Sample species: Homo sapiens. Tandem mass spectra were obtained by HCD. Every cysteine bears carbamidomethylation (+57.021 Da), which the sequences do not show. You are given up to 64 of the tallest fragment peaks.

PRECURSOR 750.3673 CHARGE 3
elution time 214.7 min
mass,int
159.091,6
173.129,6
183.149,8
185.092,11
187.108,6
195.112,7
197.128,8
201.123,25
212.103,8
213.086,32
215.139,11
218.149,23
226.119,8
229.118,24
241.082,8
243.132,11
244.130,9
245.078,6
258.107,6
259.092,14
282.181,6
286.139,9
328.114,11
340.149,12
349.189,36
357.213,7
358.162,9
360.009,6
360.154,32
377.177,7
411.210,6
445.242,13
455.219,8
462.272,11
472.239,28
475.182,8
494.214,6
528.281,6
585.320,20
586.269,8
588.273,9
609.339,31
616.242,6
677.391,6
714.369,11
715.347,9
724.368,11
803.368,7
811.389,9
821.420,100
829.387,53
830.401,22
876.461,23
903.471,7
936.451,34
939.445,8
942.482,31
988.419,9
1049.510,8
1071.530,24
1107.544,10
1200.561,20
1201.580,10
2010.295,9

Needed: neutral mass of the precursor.
In daltons, 2248.080, from (m/z − 1.00728) × 3.

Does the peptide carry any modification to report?
None.

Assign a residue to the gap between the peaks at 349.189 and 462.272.
The spacing of 113.083 matches leucine or isoleucine (L/I), whose residue mass is 113.084.

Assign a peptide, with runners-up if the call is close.
KDIDIEDLEELDPDFIMAK
Probability: 99%

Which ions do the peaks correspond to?
  185.092 int(DP-CO)
  201.123 y2-NH3
  213.086 int(DP)
  215.139 int(IE-CO)
  218.149 y2
  226.119 b2-H2O
  229.118 int(DI)
  241.082 int(EE-H2O)
  243.132 int(IE)
  244.130 b2
  245.078 int(ED)
  259.092 int(EE)
  328.114 int(DPD)
  340.149 int(DIE-H2O)
  349.189 y3
  357.213 b3
  358.162 int(DIE)
  360.154 int(PDF)
  411.210 y7 2+
  445.242 y4-NH3
  455.219 b4-NH3
  462.272 y4
  472.239 b4
  475.182 int(DPDF)
  585.320 b5
  609.339 y5
  714.369 b6
  724.368 y6
  811.389 b7-H2O
  821.420 y7
  829.387 b7
  936.451 y8
  942.482 b8
  1071.530 b9
  1200.561 b10

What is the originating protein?
Eukaryotic translation initiation factor 3 subunit A (EIF3A, Q14152), residues 654 to 672.

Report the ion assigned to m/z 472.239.
m/z 472.239 is labelled b4, which refers to the first 4 residues (KDID), charge 1+.

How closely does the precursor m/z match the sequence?
Calculation gives m/z 750.3680, hence an error of -0.9 ppm.

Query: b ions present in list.
b2, b3, b4, b5, b6, b7, b8, b9 and b10.